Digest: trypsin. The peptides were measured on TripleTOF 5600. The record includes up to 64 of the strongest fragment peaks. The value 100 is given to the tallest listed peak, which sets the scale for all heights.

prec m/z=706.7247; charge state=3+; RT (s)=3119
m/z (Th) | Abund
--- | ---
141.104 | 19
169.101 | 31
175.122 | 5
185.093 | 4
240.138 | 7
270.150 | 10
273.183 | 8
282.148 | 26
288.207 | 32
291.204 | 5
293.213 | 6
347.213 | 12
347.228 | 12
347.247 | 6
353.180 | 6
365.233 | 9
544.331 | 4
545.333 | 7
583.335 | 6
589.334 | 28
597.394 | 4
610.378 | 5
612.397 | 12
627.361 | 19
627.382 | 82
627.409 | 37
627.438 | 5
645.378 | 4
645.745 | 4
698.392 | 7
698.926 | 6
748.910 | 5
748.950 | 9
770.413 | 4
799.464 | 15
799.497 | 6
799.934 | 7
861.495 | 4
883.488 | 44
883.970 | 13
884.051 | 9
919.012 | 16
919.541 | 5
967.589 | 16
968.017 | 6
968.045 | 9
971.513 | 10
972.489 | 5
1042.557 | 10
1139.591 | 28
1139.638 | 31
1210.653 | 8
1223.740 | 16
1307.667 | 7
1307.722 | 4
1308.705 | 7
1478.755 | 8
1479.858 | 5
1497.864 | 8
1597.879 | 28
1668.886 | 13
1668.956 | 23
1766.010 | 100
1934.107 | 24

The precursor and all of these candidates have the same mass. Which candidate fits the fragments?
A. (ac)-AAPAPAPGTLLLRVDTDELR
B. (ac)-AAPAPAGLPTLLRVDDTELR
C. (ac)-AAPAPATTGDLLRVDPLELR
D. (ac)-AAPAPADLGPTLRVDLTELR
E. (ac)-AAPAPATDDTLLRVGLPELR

(ac)-AAPAPATTGDLLRVDPLELR, labeled C.

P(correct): 0.99
Marked peaks: {"1766.010": "y16", "627.382": "y5", "883.488": "y16^2", "288.207": "y2", "169.101": "internal AP", "1597.879": "y14", "282.148": "b3", "1934.107": "y18", "1668.956": "y15", "141.104": "internal AP-CO", "919.012": "y17^2", "1223.740": "y10", "799.464": "y14^2", "612.397": "y10^2", "270.150": "internal PAT", "698.392": "y12^2", "240.138": "internal APA", "353.180": "b4", "175.122": "y1", "1479.858": "y13-NH3", "748.910": "y13^2", "972.489": "b19^2", "610.378": "y5-NH3", "185.093": "b2"}